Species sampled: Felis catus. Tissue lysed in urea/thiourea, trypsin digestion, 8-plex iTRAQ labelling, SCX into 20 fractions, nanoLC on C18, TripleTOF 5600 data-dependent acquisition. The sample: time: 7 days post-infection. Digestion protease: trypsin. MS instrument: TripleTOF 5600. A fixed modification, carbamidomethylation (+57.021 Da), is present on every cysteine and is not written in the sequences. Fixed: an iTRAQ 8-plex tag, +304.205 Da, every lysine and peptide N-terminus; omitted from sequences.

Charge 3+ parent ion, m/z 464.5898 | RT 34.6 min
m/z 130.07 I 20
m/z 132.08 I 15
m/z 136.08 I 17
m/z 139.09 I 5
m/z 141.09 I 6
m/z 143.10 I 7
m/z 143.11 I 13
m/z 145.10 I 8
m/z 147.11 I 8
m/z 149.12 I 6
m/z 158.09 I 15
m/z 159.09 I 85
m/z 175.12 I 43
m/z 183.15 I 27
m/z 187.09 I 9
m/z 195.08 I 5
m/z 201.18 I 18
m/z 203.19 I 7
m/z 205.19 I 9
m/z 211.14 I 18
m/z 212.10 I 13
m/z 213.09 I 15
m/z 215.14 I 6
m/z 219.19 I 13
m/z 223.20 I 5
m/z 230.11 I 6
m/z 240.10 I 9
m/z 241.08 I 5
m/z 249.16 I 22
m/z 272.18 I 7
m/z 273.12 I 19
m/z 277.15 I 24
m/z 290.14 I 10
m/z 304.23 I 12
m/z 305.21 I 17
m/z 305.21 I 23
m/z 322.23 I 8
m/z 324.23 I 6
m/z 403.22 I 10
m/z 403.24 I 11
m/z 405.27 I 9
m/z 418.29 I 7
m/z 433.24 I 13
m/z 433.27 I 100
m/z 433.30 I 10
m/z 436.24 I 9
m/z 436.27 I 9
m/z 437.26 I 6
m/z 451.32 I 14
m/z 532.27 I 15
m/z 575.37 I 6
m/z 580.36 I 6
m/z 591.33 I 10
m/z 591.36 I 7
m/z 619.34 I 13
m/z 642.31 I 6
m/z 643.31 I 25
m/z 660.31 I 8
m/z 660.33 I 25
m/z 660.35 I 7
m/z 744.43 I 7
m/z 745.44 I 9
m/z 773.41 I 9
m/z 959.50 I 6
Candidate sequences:
  QWLQEIDR (almost certain)
Formula: C55[13C]7H98N17[15N]O18
Theoretical neutral mass: 1390.7512 Da
Error: -2.6 ppm
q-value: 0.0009
Order taken from the database: none
Interpreted peaks: 158.09 y(1)-NH3, 159.09 W immonium, 175.12 y(1), 273.12 y(2)-NH3, 290.14 y(2), 305.21 intact tag, 403.24 y(3), 405.27 a(1), 433.27 b(1), 532.27 y(4), 591.36 a(2), 619.34 b(2), 642.31 y(5)-H2O, 643.31 y(5)-NH3, 660.33 y(5), 773.41 y(6), 959.50 y(7)